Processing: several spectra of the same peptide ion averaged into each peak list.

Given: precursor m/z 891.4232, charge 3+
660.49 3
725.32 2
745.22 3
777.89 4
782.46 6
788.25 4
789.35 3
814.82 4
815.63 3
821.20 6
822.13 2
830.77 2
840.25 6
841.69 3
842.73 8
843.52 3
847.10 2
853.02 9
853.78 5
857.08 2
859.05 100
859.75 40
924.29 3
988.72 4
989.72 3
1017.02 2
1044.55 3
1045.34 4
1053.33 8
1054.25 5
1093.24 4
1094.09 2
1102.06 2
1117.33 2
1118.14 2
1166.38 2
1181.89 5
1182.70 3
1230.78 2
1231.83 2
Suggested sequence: IVEKEESVT[+79.9663]EEIVRQEESTTEK (50%) / IVEKEES[+79.9663]VTEEIVRQEESTTEK (35%) / IVEKEESVTEEIVRQEES[+79.9663]TTEK (5%)
The peaks do not settle the modification site.
Assigned peaks, taking the likeliest candidate: 1102.06 y18++; 859.05 parent-H3PO4+++

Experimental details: The sample material stems from Plasmodium falciparum. Dissociation method: CID. Fragment m/z values are accurate only to about 0.5.